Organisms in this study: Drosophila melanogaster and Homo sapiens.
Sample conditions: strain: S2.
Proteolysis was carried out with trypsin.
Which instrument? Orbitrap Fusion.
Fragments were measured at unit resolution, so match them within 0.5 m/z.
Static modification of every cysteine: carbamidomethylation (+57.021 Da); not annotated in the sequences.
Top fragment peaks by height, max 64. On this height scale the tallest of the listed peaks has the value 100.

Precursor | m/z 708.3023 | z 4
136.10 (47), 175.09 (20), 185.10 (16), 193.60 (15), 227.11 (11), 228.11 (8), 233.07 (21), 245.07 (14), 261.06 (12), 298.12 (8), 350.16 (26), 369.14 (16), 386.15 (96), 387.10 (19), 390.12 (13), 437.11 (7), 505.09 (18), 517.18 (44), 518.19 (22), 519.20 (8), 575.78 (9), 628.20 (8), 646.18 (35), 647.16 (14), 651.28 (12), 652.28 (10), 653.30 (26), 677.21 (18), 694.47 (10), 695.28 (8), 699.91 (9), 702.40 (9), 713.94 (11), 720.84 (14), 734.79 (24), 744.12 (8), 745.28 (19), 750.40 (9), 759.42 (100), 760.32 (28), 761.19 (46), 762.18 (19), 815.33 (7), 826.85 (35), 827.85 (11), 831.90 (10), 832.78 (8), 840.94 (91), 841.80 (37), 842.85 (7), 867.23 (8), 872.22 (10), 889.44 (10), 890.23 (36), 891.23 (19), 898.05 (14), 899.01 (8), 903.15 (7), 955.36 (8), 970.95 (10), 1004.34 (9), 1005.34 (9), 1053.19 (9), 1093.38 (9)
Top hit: IVHSVDYYNHCEYPYEDEMPNR, 99%
Modifications: only the fixed ones | Share of listed intensity explained: 59% | Precursor neutral mass: 2829.180 Da | Stretches of unproven order: I1-H3, V5-D6, Y7-E12, P20-N21
Ions assigned: Y immonium at 136.10 | y1+ at 175.09 | a2+ at 185.10 | y3++ at 193.60 | b3+ at 350.16 | y3-NH3+ at 369.14 | y3+ at 386.15 | y3+ iso1 at 387.10 | b4+ at 437.11 | y4+ at 517.18 | y9++ at 575.78 | y5-H2O+ at 628.20 | y5+ at 646.18 | y5+ iso1 at 647.16 | b6+ at 651.28 | b12-H2O++ at 750.40 | b12++ at 759.42 | y6+ at 761.19 | y6+ iso1 at 762.18 | b13-H2O++ at 831.90 | b13++ at 840.94 | b14++ at 889.44 | y7+ at 890.23 | y7+ iso1 at 891.23 | b15++ at 970.95 | b17++ at 1093.38